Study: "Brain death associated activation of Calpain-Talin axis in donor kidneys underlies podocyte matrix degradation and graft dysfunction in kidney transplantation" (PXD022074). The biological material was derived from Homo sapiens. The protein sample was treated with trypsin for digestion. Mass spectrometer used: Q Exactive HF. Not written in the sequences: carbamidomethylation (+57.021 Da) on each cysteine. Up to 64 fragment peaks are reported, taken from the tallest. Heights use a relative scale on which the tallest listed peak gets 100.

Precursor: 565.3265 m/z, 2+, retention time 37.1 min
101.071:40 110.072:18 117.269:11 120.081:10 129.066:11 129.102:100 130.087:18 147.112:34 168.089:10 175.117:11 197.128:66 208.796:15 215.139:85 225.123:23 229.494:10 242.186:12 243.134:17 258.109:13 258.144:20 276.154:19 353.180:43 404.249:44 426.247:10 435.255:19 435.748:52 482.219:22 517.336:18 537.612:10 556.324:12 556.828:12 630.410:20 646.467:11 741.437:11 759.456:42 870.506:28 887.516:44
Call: ELQELLKEK [0.99]
Molecular formula: C50H88N12O17
Error: -0.5 ppm
Backbone bonds with an ion: 7 of 8
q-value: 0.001
Source protein: Golgin subfamily B member 1 (GOLGB1, Q14789)
Location: 2009-2017
Protein's organism: Homo sapiens
Identified fragments:
ion	m/z
y1	147.112
y2	276.154
y3	404.249
y4	517.336
y5	630.410
y6	759.456
y7	887.516
b2	243.134
y1-H2O	129.102
y1-NH3	130.087
y2-H2O	258.144
y6-H2O	741.437
y7-H2O++	435.255
y7-NH3++	435.748
b2-H2O	225.123
b3-H2O	353.180
b4-H2O	482.219
a2	215.139
parent-H2O++	556.324
internal LK	242.186
internal QE	258.109
immonium Q	101.071
parent-H2O++ isotope	556.828